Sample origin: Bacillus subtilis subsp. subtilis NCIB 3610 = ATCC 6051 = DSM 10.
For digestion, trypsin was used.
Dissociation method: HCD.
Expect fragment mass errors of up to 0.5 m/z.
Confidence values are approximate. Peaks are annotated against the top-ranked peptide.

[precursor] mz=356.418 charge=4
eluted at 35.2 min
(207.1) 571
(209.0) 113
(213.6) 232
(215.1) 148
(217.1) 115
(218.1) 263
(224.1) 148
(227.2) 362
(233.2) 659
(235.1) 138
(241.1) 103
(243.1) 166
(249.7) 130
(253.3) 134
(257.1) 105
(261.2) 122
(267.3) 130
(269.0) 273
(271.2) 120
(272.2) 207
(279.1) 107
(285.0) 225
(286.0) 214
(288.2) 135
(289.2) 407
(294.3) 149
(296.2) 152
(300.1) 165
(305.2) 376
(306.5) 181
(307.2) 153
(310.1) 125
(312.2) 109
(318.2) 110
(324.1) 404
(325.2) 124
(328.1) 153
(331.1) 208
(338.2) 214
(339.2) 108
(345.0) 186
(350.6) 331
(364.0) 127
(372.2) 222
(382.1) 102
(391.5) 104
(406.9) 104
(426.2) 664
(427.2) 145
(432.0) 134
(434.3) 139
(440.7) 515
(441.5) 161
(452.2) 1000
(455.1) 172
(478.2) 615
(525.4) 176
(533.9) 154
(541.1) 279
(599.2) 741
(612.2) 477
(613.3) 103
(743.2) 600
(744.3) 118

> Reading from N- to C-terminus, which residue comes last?
Residue: arginine (R).

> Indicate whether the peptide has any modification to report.
No, none.

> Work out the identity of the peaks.
289.2: y2; 426.2: y3; 541.1: y4; 612.2: y5; 306.5: y5++; 743.2: y6; 372.2: y6++; 440.7: y7++; 533.9: y8++; 271.2: y2-H2O or y4++; 427.2: y3 13C; 613.3: y5 13C; 744.3: y6 13C

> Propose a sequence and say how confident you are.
{"WGIWHMADHNR": 0.99}

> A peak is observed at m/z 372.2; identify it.
m/z 372.2 represents y6++, namely the last 6 residues (MADHNR), charge 2+.